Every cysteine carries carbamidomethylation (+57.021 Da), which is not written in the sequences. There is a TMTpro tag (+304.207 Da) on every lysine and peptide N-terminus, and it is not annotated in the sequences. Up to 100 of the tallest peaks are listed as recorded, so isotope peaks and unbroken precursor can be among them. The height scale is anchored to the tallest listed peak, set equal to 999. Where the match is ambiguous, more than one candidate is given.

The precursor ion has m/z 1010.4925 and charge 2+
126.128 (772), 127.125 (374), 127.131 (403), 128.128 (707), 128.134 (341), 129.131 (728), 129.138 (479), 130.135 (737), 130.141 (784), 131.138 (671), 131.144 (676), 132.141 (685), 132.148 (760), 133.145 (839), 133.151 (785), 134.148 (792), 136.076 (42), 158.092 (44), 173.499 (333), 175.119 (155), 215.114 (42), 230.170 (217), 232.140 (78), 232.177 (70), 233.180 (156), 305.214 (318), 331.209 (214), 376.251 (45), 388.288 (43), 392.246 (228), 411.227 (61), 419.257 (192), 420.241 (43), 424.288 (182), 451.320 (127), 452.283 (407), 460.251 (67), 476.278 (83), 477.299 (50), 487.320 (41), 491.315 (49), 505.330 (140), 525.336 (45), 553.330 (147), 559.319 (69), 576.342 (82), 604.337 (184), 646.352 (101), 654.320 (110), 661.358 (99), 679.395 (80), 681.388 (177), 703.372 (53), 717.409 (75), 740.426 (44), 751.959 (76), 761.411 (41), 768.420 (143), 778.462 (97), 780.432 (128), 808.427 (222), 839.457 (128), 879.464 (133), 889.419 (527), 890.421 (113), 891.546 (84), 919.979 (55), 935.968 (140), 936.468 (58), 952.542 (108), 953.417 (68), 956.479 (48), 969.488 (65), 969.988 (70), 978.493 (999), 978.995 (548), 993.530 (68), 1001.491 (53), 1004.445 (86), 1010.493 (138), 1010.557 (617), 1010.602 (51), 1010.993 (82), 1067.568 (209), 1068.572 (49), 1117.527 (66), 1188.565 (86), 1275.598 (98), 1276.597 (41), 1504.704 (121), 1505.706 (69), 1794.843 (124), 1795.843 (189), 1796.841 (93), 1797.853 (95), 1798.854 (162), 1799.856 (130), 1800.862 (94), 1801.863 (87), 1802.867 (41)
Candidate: FTQSALDCM(+15.99)SVEVGR (confidence 0.99)
Error: -1.1 ppm
Matched intensity: 75%
Bonds covered: 13 of 14
Order not fixed by the main ion series: C8-M9
Fragment matches:
y1	175.119
y2	232.140
y3	331.209
y4	460.251
y5	559.319
y6	646.352
y8	953.417
b1	452.283
b2	553.330
b3	681.388
b4	768.420
b5	839.457
b6	952.542
b7	1067.568
y1-NH3	158.092
y2-NH3	215.114
y8-CH4SO	889.419
y9-CH4SO	1004.445
y10-CH4SO	1117.527
y11-CH4SO	1188.565
y12-CH4SO	1275.598
y14-CH4SO	1504.704
a1	424.288
a2	525.336
a4	740.426
p-CH4SO²⁺	978.493
p-H2O²⁺	1001.491
p²⁺	1010.493
cleaved tag	305.214
reporter	126.128
reporter	127.125
reporter	127.131
reporter	128.128
reporter	128.134
reporter	129.131
reporter	129.138
reporter	130.135
reporter	130.141
reporter	131.138
reporter	131.144
reporter	132.141
reporter	132.148
reporter	133.145
reporter	133.151
reporter	134.148
y8-CH4SO iso1	890.421
p-CH4SO²⁺ iso1	978.995
p²⁺ iso1	1010.993
b7 iso1	1068.572
y12-CH4SO iso1	1276.597
y14-CH4SO iso1	1505.706

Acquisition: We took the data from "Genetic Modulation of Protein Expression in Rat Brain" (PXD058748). This sample is of Rattus norvegicus origin. Sample conditions: material: whole brain. The digesting enzyme was trypsin. Fragment spectra were generated by HCD and measured on Orbitrap Fusion.